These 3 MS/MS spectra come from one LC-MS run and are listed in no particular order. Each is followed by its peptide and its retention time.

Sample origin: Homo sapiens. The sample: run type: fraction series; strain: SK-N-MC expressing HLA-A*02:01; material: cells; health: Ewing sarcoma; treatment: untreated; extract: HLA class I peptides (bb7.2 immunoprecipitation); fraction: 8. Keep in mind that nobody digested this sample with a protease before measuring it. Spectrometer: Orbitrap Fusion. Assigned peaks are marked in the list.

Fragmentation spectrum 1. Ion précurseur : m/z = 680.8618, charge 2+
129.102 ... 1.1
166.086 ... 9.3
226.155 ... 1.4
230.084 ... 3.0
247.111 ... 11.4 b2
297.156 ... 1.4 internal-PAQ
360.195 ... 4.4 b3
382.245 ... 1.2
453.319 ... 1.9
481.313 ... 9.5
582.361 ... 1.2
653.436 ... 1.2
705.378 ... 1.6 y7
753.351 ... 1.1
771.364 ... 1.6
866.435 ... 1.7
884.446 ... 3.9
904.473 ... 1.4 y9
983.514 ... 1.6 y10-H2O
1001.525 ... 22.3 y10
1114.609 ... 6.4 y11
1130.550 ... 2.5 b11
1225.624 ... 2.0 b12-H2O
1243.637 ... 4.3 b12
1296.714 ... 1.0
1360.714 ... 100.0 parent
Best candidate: VM(+15.99)IPAQSKDGSIV
Certainty: 99%
Recorded at 51.9 min

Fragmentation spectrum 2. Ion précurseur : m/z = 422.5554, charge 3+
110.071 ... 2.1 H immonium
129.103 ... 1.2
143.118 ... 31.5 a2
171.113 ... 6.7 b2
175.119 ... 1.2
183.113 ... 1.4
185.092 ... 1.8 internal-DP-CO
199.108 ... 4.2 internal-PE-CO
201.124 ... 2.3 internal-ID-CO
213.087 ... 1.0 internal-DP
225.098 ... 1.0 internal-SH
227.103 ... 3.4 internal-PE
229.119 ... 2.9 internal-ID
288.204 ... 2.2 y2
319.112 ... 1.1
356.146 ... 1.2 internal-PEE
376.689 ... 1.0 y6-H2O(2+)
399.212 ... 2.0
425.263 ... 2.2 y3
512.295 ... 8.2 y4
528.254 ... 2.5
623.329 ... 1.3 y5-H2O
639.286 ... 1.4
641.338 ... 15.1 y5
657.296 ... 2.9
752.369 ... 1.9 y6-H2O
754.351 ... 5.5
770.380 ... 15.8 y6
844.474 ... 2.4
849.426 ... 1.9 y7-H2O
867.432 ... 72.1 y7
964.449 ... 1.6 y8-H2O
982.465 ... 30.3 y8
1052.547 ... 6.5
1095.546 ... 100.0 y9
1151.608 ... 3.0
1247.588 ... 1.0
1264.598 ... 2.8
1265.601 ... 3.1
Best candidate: GIIDPEESHRL
Certainty: 99%
Recorded at 46.7 min

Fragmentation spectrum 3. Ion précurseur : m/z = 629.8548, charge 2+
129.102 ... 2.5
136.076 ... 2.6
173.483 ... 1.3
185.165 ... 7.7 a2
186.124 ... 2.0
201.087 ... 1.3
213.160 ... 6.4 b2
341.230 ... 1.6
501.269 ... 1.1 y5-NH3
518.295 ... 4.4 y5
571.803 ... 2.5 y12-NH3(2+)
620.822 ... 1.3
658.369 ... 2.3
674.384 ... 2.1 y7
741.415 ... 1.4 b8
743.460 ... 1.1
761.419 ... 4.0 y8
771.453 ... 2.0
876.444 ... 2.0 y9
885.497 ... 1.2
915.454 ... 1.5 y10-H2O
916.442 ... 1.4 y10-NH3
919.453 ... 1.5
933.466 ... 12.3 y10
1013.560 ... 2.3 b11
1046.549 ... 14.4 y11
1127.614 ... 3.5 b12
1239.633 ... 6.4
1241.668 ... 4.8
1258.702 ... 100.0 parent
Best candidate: VLIGDSGVGKSNL
Certainty: 99%
Likely co-fragmented peptide: RLAPGYINQEV (2+, m/z 630.34): 341.230 = b3 | 658.369 = b6 | 771.453 = b7 | 885.497 = b8 | 919.453 = y8
Recorded at 54.7 min